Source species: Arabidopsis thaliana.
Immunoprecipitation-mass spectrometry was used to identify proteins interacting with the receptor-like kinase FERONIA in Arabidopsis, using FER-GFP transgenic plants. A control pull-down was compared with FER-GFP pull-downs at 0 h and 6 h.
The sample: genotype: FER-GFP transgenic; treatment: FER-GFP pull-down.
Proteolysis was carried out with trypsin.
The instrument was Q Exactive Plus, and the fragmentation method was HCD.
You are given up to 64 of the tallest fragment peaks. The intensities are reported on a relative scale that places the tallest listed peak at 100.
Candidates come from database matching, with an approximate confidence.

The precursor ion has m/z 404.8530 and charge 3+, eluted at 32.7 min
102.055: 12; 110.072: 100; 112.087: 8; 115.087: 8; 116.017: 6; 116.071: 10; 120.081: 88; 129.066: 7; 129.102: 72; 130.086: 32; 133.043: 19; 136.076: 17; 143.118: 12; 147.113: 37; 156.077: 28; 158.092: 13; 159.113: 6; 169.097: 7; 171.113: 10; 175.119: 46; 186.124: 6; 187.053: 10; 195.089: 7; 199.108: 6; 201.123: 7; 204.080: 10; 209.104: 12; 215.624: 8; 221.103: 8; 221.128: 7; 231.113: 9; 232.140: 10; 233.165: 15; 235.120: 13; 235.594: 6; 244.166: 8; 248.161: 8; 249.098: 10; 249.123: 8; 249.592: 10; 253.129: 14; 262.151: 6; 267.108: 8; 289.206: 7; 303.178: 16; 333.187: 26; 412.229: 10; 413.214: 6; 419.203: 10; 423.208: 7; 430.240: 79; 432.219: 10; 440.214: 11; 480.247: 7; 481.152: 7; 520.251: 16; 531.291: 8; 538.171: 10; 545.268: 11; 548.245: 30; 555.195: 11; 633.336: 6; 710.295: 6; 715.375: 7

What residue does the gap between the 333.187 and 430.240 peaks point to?
The spacing comes out at 97.053. That corresponds to proline (P), residue mass 97.053.

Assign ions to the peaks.
y1+ +R = 175.119, y2+ +G = 232.140, y3+ +T = 333.187, y4+ +P = 430.240, y4++ = 215.624, y5+ +D = 545.268, y7+ +GI = 715.375, b4++ = 249.592, b5+ +G = 555.195, y1-NH3+ = 158.092, y4-H2O+ = 412.229, y4-NH3+ = 413.214, a1+ = 133.043, a2+ = 204.080, Imm-E = 102.055, Imm-H = 110.072, Imm-R-NH3 = 112.087

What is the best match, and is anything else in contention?
C[Carbamidomethyl]AEHGIDPTGR (confident)